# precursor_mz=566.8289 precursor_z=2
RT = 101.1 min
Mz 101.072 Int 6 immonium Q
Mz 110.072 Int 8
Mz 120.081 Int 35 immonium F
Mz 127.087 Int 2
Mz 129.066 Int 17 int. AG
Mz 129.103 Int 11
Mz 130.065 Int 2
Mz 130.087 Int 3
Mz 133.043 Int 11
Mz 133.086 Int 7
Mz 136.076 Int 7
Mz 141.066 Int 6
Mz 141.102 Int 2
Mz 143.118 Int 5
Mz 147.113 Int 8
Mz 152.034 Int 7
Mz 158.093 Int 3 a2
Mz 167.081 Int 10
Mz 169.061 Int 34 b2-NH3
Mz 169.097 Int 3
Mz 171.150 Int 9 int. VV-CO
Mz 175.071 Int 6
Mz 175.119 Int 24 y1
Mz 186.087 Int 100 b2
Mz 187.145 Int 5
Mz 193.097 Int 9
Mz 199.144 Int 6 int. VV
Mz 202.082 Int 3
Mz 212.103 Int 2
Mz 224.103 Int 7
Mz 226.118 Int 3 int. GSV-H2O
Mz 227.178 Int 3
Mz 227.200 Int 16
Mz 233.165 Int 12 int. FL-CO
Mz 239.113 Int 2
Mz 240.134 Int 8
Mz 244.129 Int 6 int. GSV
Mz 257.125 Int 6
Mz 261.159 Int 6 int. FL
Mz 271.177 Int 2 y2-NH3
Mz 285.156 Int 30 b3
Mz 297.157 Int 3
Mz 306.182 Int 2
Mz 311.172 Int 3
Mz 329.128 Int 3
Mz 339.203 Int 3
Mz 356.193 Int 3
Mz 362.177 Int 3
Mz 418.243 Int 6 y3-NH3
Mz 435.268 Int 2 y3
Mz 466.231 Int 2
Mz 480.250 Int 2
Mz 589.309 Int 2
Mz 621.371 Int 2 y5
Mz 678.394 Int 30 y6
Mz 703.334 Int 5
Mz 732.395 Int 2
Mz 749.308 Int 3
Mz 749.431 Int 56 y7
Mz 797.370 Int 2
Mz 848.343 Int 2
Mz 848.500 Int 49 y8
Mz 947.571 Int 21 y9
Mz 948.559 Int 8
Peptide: GQVVAGSVFLR, probability 0.99
Chemical formula: C51H85N15O14
Mass error: +2.8 ppm
Share of listed intensity explained: 69%
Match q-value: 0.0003
Observed mass: 1131.643 Da
Order taken from the database: G1-Q2, S7-V8, F9-L10

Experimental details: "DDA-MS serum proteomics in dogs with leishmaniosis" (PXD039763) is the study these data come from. Sample origin: Canis lupus familiaris. Conditions of this sample: material: serum; extract: SCX elution 100 mM NH4HCO3. The digestion used trypsin. The instrument was Q Exactive.